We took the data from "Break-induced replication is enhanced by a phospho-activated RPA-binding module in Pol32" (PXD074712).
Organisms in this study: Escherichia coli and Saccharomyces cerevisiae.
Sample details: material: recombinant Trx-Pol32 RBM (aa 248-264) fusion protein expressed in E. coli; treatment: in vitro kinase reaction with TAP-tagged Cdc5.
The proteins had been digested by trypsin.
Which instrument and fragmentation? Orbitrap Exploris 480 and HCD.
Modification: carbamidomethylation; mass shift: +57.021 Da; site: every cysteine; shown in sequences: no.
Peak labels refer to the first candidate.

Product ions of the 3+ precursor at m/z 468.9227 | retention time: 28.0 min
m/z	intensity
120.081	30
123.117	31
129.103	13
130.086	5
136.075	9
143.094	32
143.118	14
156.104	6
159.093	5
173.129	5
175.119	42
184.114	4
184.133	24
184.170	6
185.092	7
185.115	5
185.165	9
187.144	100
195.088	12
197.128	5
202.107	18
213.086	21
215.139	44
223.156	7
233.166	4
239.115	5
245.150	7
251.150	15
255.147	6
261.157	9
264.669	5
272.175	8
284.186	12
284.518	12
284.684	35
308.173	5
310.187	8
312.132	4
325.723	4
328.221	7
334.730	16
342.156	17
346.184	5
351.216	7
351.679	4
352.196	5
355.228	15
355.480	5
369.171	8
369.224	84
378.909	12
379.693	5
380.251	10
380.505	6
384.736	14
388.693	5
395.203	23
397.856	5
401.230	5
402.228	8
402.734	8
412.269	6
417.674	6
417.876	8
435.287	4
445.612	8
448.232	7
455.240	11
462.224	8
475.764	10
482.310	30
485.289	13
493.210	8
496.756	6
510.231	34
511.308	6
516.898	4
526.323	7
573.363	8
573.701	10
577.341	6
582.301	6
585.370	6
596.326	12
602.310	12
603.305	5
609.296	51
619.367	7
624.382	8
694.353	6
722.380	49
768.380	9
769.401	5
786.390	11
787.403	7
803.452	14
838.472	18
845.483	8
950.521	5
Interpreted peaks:
369.224  y3+
175.119  y1+
120.081  imm F
482.310  y4+
342.156  b3+
803.452  y7+
602.310  b5+
455.240  b4+
786.390  b7+
475.764  y8++
768.380  b7-H2O+
272.175  y2+
310.187  y5++
402.228  y7++
351.216  y3-H2O+
619.367  y5+
255.147  y2-NH3+
950.521  y8+
185.115  y3++
352.196  y3-NH3+
308.173  GHL internal
Sequences that fit:
1. FGHLFPSHLPPR 99%
PTMs: none
Chemical formula: C68H97N19O14
Matched intensity: 26%
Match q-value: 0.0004
Neutral mass: 1403.746 Da
Residues whose order the peaks leave open: F1-H3, P6-S7